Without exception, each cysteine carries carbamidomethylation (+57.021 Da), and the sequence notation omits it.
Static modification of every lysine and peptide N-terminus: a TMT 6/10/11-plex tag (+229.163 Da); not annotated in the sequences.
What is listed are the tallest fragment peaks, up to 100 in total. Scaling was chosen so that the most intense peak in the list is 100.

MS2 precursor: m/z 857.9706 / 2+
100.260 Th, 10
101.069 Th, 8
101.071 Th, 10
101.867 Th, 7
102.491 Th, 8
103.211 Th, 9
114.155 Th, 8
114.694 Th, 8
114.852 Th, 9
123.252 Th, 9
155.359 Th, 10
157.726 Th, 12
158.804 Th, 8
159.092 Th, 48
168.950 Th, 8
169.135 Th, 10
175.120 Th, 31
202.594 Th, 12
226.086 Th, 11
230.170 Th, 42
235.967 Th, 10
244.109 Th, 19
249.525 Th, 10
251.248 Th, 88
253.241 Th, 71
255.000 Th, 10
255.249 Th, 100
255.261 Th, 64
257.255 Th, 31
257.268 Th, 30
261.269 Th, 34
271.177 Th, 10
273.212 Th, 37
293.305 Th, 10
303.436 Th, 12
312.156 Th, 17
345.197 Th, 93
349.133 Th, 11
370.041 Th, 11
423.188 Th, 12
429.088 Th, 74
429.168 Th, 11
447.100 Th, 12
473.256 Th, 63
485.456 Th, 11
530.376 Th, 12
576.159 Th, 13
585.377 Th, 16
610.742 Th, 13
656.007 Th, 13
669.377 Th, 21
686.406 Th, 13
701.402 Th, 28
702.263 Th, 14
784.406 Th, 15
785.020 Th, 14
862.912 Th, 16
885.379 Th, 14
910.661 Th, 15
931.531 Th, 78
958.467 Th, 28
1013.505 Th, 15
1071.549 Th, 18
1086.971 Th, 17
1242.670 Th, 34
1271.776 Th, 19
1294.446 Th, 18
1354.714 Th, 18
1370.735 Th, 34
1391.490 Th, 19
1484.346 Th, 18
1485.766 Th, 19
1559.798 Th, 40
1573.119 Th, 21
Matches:
1. DQPVDSSLIGWIR [firm]
Modifications: only the fixed ones; Chemical formula: C74[13C]4H124N19[15N]O23; Calculated mass: 1713.9253 Da; Error: +0.8 ppm; Intensity explained: 31%; Backbone bonds with an ion: 7 of 12; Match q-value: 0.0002; From protein: 5-oxoprolinase, ATP-hydrolysing (A0A3Q2DXQ3); Residues: 66-78; Species: Cyprinodon variegatus
Annotation:
345.197 → b1
931.531 → y8
473.256 → b2
159.092 → imm W
230.170 → intact tag
1242.670 → y11
1370.735 → y12
175.120 → y1
958.467 → b7
669.377 → b4
1071.549 → b8
312.156 → PVD internal
784.406 → b5
101.071 → imm Q
271.177 → y2-NH3

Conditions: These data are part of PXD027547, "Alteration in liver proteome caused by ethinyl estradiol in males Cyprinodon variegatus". Source organism: Cyprinodon variegatus. Recorded for this sample: run type: fraction series; material: liver; sex: male; TMT mix: 5 ethinyl estradiol 100 ng/L pools and 5 solvent control (DMSO) pools; time: 7 days exposure. Proteolytic enzyme: trypsin. MS/MS acquired on LTQ Orbitrap Elite.